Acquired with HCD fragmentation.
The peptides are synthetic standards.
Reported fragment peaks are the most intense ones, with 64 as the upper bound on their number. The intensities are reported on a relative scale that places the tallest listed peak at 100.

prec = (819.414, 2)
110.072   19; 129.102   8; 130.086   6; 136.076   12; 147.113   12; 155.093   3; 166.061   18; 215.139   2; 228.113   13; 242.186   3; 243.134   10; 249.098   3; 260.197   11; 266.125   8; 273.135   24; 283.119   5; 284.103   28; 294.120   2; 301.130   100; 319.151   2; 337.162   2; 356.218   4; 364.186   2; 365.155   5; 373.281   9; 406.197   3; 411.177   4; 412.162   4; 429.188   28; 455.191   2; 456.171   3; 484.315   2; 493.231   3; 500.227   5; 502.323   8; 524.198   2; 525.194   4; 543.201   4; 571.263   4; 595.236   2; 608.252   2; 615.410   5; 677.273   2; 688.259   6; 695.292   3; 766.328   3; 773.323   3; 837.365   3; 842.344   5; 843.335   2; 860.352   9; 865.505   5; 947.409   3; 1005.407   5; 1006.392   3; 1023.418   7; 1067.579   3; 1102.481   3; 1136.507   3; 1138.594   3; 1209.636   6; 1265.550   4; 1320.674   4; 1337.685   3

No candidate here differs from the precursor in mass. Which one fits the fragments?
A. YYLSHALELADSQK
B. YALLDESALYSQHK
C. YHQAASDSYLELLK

Answer: C

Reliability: confident, 99%
Labelled peaks: 147.113 (y1), 260.197 (y2), 373.281 (y3), 502.323 (y4), 615.410 (y5), 865.505 (y7), 1138.594 (y10), 1209.636 (y11), 1337.685 (y12), 301.130 (b2), 429.188 (b3), 500.227 (b4), 571.263 (b5), 773.323 (b7), 860.352 (b8), 1023.418 (b9), 1136.507 (b10), 1265.550 (b11), 129.102 (y1-H2O), 130.086 (y1-NH3), 242.186 (y2-H2O), 484.315 (y4-H2O), 1320.674 (y12-NH3), 283.119 (b2-H2O), 411.177 (b3-H2O), 412.162 (b3-NH3), 842.344 (b8-H2O), 843.335 (b8-NH3), 1005.407 (b9-H2O), 1006.392 (b9-NH3), 273.135 (a2), 215.139 (int(LE-CO)), 243.134 (int(LE)), 266.125 (int(HQ)), 337.162 (int(HQA)), 356.218 (int(LEL)), 364.186 (int(SYL)), 406.197 (int(YLE)), 493.231 (int(SYLE)), 110.072 (Imm-H), 136.076 (Imm-Y)